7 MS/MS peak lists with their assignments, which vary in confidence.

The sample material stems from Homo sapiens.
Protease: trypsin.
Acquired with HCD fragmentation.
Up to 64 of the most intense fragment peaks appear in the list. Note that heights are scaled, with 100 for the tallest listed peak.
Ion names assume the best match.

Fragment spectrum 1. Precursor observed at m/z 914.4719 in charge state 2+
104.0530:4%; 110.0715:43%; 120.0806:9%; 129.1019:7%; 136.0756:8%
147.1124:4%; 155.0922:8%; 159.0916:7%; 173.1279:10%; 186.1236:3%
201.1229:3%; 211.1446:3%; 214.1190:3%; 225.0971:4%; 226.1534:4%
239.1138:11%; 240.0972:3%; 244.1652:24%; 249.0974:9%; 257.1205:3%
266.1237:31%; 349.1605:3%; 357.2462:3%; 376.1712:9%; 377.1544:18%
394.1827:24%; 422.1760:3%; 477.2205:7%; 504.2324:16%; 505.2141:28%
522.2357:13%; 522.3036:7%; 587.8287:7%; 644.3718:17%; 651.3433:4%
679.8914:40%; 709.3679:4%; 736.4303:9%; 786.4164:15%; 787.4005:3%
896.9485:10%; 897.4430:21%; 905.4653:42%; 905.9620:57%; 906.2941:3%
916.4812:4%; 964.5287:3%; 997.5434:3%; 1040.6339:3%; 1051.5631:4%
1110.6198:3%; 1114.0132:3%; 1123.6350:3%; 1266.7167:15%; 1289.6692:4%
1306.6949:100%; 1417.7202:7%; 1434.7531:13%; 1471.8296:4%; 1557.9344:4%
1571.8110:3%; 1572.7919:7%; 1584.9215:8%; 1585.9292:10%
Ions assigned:
- 110.07: immonium H
- 120.08: immonium F
- 173.13: int(SI-CO)
- 201.12: int(SI)
- 239.11: b(2)-H2O
- 240.10: b(2)-NH3
- 257.12: b(2)
- 266.12: int(QH)
- 376.17: b(3)-H2O
- 377.15: b(3)-NH3
- 394.18: b(3)
- 504.23: b(4)-H2O
- 505.21: b(4)-NH3
- 522.24: b(4)
- 522.30: y(4)
- 651.34: y(5)
- 709.37: y(13)-NH3++
- 786.42: y(14)++
- 905.47: precursor-H2O++
- 905.96: precursor-NH3++
- 964.53: y(8)
- 1051.56: y(9)
- 1289.67: y(12)-NH3
- 1306.69: y(12)
- 1417.72: y(13)-NH3
- 1434.75: y(13)
- 1571.81: y(14)
Rank 1: QQHQPSASSILESLFR (probable, 90%)
Chemical formula: C79H126N24O26; Error: +0.9 ppm; Bonds covered: 7 of 15

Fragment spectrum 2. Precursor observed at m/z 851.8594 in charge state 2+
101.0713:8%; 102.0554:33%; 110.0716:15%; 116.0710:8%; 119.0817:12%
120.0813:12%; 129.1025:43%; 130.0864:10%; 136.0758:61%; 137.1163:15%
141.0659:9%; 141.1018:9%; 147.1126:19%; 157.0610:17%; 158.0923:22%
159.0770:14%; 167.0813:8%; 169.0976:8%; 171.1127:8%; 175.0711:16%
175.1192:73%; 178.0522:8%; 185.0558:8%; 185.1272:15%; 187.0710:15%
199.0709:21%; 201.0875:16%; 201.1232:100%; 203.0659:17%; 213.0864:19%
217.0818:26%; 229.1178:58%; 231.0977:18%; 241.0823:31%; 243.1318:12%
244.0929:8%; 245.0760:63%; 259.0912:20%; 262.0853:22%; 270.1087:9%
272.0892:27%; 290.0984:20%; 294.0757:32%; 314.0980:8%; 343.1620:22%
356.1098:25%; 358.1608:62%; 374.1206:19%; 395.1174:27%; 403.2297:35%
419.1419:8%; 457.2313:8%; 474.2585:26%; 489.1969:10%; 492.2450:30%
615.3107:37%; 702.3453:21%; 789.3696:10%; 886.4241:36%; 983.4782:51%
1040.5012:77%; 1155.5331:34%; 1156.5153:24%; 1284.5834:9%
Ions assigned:
- 102.06: immonium E
- 157.06: b(2)-H2O
- 158.09: y(1)-NH3
- 175.07: b(2)
- 175.12: y(1)
- 270.11: int(N[Deamidated]GP)
- 272.09: b(3)-H2O
- 290.10: b(3)
- 356.11: int(DEE-H2O)
- 374.12: int(DEE)
- 403.23: y(3)
- 419.14: b(4)
- 492.25: y(9)++
- 615.31: y(5)
- 702.35: y(6)
- 789.37: y(7)
- 886.42: y(8)
- 983.48: y(9)
- 1040.50: y(10)
- 1155.53: y(11)
- 1284.58: y(12)
Rank 1: SSDEEN[Deamidated]GPPSSPDLDR (confident, 99%)
Chemical formula: C67H103N19O33; Error: +4.5 ppm; Bonds covered: 12 of 15

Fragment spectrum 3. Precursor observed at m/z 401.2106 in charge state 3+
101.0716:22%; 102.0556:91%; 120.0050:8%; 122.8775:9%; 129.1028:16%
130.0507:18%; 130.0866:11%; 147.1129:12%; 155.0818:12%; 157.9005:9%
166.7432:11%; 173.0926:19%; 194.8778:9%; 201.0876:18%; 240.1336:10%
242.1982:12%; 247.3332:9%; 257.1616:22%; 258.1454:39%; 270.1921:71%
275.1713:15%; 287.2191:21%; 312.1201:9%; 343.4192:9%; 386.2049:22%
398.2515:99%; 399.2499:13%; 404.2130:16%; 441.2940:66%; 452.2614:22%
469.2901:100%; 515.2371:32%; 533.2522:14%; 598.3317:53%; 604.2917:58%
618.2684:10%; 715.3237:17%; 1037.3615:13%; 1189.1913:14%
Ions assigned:
- 101.07: immonium Q
- 102.06: immonium E
- 129.10: y(1)-H2O
- 130.09: y(1)-NH3
- 147.11: y(1)
- 173.09: int(AE-CO)
- 201.09: int(AE)
- 242.20: a(2)
- 257.16: y(2)-H2O
- 258.15: y(2)-NH3
- 270.19: b(2)
- 275.17: y(2)
- 386.20: y(3)-H2O
- 398.25: b(3)
- 404.21: y(3)
- 441.29: a(4)
- 452.26: b(4)-NH3
- 469.29: b(4)
- 533.25: y(4)
- 598.33: b(5)
- 604.29: y(5)
- 715.32: y(6)-H2O
Rank 1: RLQAEAEEQK (confident, 99%)
Chemical formula: C49H84N16O19; Error: +0.1 ppm; Bonds covered: 8 of 9

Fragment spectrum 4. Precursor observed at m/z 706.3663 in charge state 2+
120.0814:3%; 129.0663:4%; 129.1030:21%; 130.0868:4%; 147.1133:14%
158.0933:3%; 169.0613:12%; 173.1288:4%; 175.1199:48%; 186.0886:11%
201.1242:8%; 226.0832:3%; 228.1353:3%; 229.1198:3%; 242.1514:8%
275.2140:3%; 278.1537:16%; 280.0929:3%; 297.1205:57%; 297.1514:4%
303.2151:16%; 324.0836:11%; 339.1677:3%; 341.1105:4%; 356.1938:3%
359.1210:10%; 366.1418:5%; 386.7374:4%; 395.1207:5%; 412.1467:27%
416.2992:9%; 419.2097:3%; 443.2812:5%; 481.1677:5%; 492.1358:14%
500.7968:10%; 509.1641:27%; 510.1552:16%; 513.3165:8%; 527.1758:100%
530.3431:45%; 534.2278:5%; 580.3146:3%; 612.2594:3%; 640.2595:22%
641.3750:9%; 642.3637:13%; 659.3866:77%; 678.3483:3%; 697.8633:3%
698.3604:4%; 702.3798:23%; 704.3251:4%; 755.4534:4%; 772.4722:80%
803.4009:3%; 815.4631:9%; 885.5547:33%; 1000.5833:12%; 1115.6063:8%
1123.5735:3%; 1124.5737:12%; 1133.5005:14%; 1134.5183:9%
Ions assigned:
- 158.09: y(1)-NH3
- 169.06: b(2)
- 175.12: y(1)
- 186.09: int(GQ)
- 201.12: int(DL-CO)
- 228.14: int(NI)
- 229.12: int(DL)
- 280.09: b(3)-NH3
- 297.12: b(3)
- 303.22: y(2)
- 359.12: int(QDD)
- 386.74: y(6)++
- 395.12: b(4)-NH3
- 412.15: b(4)
- 416.30: y(3)
- 443.28: y(7)++
- 500.80: y(8)++
- 509.16: b(5)-H2O
- 513.32: y(4)-NH3
- 527.18: b(5)
- 530.34: y(4)
- 640.26: b(6)
- 641.38: y(5)-H2O
- 642.36: y(5)-NH3
- 659.39: y(5)
- 772.47: y(6)
- 885.55: y(7)
- 1000.58: y(8)
- 1115.61: y(9)
Rank 1: [Gln->pyro-Glu]-QGQDDLLENIKR (confident, 99%)
Chemical formula: C59H98N18O22; Error: +5.5 ppm; Bonds covered: 10 of 11

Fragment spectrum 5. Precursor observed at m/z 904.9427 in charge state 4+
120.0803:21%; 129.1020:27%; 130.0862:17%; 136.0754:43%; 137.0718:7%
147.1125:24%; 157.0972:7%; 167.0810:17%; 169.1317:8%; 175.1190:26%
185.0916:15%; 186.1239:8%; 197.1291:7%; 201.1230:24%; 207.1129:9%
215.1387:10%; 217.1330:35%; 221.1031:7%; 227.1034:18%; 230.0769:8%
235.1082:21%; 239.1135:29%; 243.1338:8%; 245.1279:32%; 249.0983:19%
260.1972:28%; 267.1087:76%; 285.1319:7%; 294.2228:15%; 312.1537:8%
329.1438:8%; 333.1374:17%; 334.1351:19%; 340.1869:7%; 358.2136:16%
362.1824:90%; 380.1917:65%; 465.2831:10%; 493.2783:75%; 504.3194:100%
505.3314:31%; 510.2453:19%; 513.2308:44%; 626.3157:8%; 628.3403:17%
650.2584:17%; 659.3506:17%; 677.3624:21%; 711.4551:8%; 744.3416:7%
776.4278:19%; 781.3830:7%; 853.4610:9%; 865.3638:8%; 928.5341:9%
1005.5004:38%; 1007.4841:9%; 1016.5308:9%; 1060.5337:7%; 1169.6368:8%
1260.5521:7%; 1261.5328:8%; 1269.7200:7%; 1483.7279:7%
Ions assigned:
- 120.08: immonium F
- 129.10: y(1)-H2O
- 130.09: y(1)-NH3
- 136.08: immonium Y
- 147.11: y(1)
- 157.10: int(VG)
- 167.08: int(PS-H2O)
- 185.09: int(PS)
- 197.13: int(IT-H2O)
- 207.11: int(YA-CO)
- 215.14: int(IT)
- 217.13: int(PF-CO)
- 230.08: int(ND)
- 235.11: int(YA)
- 239.11: a(2)
- 243.13: int(EL)
- 245.13: int(PF)
- 249.10: b(2)-H2O
- 260.20: y(2)
- 267.11: b(2)
- 329.14: int(VND)
- 358.21: int(PFL)
- 362.18: b(3)-H2O
- 380.19: b(3)
- 465.28: a(4)
- 493.28: b(4)
- 504.32: y(4)
- 513.23: int(PSVND)
- 626.32: int(PSVNDI)
- 659.35: b(6)-H2O
- 677.36: b(6)
- 776.43: b(7)
- 1005.50: b(9)
Rank 1: HELLPSVNDITAVGPAHFYATNDHYFSDPFLK picked at isotope +1 (likely, 65%); HELLPSVNDITAVGPAHFYATN[Deamidated]DHYFSDPFLK (unlikely, 25%)
Deamidation and a 13C precursor both add about 1 Da.

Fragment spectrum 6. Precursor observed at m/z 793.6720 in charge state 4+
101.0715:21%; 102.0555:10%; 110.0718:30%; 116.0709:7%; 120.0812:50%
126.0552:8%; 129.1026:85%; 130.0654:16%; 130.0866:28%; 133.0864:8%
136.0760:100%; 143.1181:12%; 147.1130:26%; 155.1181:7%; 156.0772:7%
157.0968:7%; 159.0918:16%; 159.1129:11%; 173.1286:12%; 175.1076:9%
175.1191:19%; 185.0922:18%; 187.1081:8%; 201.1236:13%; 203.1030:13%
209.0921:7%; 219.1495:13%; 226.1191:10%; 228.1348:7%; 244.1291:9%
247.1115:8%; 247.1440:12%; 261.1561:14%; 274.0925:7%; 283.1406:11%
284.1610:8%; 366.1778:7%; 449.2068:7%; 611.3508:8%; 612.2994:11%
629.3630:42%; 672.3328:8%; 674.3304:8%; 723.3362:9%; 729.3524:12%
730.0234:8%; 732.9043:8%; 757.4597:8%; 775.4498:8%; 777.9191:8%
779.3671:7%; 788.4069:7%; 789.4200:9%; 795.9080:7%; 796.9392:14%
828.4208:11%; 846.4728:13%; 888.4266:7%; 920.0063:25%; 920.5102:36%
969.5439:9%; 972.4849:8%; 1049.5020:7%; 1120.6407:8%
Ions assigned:
- 101.07: immonium Q
- 102.06: immonium E
- 120.08: immonium F
- 129.10: y(1)-H2O
- 130.09: y(1)-NH3
- 136.08: immonium Y
- 147.11: y(1)
- 173.13: int(TV-CO)
- 175.11: a(2)
- 185.09: b(2)-H2O
- 201.12: int(TV)
- 203.10: b(2)
- 219.15: int(VF-CO)
- 228.13: int(VQ)
- 244.13: int(DK)
- 247.11: int(VM[Oxidation])
- 247.14: int(VF)
- 283.14: int(PGQ)
- 284.16: b(3)-H2O
- 449.21: b(4)
- 611.35: y(6)-H2O
- 629.36: y(6)
- 732.90: y(13)++
- 757.46: y(7)
- 789.42: precursor-NH3++++
- 796.94: y(14)++
- 846.47: y(15)++
- 920.01: y(16)++
- 920.51: y(16)++ 13C
- 969.54: y(17)++
- 1120.64: y(10)
Rank 1: TTVM[Oxidation]VKNEDSLVFVQTDKSIYKPGQTVK (probable, 90%)
Chemical formula: C140H231N35O46S; Error: +1.8 ppm; Bonds covered: 11 of 27

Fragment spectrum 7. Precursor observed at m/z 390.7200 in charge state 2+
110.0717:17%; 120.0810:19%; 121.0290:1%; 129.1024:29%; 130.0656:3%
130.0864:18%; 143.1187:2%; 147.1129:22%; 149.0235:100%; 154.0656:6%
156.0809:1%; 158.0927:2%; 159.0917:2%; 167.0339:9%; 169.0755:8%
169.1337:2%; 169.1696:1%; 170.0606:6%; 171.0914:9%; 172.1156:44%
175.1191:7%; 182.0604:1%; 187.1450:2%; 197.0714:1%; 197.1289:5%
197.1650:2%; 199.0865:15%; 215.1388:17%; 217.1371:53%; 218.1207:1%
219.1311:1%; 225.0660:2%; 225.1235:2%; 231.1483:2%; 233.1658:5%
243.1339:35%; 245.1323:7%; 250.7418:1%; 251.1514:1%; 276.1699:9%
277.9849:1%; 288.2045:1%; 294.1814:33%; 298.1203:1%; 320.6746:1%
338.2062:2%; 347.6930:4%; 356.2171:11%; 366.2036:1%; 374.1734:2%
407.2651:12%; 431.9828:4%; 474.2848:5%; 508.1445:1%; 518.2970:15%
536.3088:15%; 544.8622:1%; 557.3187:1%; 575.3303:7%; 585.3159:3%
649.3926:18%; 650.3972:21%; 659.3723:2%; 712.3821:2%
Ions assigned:
- 120.08: immonium F
- 129.10: y(1)-H2O
- 130.09: y(1)-NH3
- 147.11: y(1)
- 217.14: a(2)
- 245.13: b(2)
- 276.17: y(2)-H2O
- 294.18: y(2)
- 338.21: int(LEL-H2O)
- 356.22: int(LEL)
- 374.17: b(3)
- 407.27: y(3)
- 518.30: y(4)-H2O
- 536.31: y(4)
- 649.39: y(5)
Rank 1: MLELFK (confident, 98%)
Chemical formula: C37H61N7O9S; Error: +0.4 ppm; Bonds covered: 5 of 5